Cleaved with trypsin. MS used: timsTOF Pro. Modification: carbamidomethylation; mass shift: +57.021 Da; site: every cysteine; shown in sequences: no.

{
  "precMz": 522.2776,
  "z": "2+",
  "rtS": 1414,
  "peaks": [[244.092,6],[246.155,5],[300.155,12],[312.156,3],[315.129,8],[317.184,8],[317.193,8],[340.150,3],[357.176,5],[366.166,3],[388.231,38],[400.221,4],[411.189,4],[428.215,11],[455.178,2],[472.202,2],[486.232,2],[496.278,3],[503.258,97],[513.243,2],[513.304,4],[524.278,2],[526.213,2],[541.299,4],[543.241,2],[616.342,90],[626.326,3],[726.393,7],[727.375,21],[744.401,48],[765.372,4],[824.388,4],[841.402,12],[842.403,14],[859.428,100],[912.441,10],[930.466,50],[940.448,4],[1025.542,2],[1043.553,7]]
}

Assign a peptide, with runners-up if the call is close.
LADQLDAAAR, 0.99

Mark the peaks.
- y(8), 859.43
- y(5), 503.26
- y(6), 616.34
- y(9), 930.47
- y(7), 744.40
- y(4), 388.23
- y(8)-NH3, 842.40
- b(3), 300.16
- b(4), 428.22
- int. ADQ, 315.13
- y(3), 317.19
- parent, 1043.55
- y(7)-H2O, 726.39
- int. DQ, 244.09
- y(2), 246.16
- int. DQL, 357.18
- b(4)-NH3, 411.19
- b(5), 541.30
- a(4), 400.22
- a(5), 513.30
- y(5)-NH3, 486.23
- b(5)-NH3, 524.28
- int. DQLD, 472.20

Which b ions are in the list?
b3, b4 and b5.

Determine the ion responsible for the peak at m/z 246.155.
At m/z 246.155 the ion is y(2), which denotes the last 2 residues (AR), charge 1+.

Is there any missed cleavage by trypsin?
The peptide contains none.